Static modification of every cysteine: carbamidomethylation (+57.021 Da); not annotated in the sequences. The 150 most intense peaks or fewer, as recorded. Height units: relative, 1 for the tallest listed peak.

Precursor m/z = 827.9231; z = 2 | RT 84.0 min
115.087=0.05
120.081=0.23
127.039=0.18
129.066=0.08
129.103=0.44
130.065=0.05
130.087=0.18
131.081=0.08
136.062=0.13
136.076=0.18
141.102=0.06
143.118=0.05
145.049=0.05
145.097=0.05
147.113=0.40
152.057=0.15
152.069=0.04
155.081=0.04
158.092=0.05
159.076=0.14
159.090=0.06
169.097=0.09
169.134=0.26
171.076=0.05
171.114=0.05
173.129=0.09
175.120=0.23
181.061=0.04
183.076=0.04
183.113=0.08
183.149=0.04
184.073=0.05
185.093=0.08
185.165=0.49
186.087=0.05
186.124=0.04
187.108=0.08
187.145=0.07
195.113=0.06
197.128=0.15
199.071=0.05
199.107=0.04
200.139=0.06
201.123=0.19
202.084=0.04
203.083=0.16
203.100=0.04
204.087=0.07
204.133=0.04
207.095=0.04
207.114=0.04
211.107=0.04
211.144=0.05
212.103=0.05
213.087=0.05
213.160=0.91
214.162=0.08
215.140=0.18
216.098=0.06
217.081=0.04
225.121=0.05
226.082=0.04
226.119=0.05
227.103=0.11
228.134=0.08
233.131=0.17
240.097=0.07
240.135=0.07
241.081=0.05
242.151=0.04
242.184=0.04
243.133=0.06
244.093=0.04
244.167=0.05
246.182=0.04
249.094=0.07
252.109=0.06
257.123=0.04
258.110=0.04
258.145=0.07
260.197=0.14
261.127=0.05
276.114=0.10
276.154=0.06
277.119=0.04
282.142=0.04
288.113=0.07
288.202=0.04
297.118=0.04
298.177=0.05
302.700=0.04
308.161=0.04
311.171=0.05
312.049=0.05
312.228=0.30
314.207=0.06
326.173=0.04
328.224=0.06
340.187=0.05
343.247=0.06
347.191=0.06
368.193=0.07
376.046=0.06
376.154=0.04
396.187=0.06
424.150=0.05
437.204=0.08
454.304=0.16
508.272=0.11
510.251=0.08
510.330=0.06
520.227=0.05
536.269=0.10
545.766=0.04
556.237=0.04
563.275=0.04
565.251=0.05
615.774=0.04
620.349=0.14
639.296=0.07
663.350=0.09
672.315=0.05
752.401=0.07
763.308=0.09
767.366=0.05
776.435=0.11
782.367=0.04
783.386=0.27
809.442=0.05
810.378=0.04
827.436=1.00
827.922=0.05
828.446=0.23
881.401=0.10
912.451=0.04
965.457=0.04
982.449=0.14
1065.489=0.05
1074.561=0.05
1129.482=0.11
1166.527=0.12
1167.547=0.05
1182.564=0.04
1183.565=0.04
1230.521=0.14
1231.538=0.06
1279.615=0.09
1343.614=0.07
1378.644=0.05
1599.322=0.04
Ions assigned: {"147.113": "y1 +K", "276.154": "y2 +E", "347.191": "y3 +A", "510.251": "y4 +Y", "639.296": "y5 +E", "767.366": "y6 +Q", "881.401": "y7 +N", "982.449": "y8 +T", "1129.482": "y9 +M[Oxidation]", "565.251": "y9(2+)", "1230.521": "y10 +T", "615.774": "y10(2+)", "1343.614": "y11 +L", "672.315": "y11(2+)", "213.160": "b2 +VL", "312.228": "b3 +V", "129.103": "y1-H2O", "130.087": "y1-NH3", "258.145": "y2-H2O", "1065.489": "y9-CH4SO", "556.237": "y9-H2O(2+)", "1166.527": "y10-CH4SO", "1279.615": "y11-CH4SO", "185.165": "a2", "827.922": "p(2+)", "314.207": "int(VLT)", "136.076": "imm(Y)", "214.162": "b2 M+1"}
Best hit: VLVLTM[Oxidation]TNQEYAEK (confidence 99%)
Molecular formula: C72H119N17O25S
Precursor error: +2.0 ppm
Bond coverage: 12 of 13
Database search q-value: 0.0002
From protein: Transport and Golgi organization protein 1 homolog (CELE_T22C1.6, Q22666)
Position in protein: 287-300
Stretches of unproven order: V1-L2

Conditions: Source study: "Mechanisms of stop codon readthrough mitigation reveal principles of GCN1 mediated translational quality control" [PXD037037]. Species in the dataset: Caenorhabditis elegans and Homo sapiens. For digestion, trypsin was used. Instrument used: Q Exactive HF. Fragmentation used: HCD.